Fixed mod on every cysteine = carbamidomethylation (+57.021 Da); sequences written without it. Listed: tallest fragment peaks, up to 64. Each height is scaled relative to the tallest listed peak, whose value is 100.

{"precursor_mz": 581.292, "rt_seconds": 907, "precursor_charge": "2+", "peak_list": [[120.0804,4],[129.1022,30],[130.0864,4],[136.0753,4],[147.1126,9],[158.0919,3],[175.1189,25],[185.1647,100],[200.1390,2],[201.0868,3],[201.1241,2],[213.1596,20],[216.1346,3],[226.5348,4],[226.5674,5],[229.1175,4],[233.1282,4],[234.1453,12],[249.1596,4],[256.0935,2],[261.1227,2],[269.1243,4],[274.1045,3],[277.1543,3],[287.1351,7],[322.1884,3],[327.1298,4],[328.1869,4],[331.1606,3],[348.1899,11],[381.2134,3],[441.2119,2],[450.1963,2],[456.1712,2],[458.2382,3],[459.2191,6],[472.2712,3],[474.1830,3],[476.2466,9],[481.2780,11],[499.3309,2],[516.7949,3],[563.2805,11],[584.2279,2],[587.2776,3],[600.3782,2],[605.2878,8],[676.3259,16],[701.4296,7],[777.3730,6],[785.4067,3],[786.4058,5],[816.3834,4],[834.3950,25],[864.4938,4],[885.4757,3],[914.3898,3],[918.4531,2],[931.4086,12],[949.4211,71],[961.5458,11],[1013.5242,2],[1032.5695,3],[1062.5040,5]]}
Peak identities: y1 (147.1126); y2 (234.1453); y3 (348.1899); y4 (476.2466); y5 (605.2878); y6 (676.3259); y7 (777.3730); y8 (834.3950); y9 (949.4211); y10 (1062.5040); b2 (213.1596); b3 (328.1869); y1-H2O (129.1022); y1-NH3 (130.0864); y2-H2O (216.1346); y3-NH3 (331.1606); y4-H2O (458.2382); y4-NH3 (459.2191); y5-H2O (587.2776); y8-H2O (816.3834); y9-H2O (931.4086); a2 (185.1647); internal AE (201.0868); internal ID-CO (201.1241); internal ID (229.1175); internal DGT-H2O (256.0935); internal DGT (274.1045)
Candidates, best first:
1. VIDGTAEQNSK, probability 0.99
Elemental formula: C47H80N14O20 | Bond coverage: 10 of 10 | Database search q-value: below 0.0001 | Measured neutral mass: 1160.569 Da | Peptide ends: one end was not made by the enzyme

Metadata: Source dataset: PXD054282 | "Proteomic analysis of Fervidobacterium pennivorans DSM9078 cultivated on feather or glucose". Derived from Fervidobacterium pennivorans DSM 9078. Proteins were cut into peptides with trypsin. Acquisition was done on Orbitrap Exploris 480.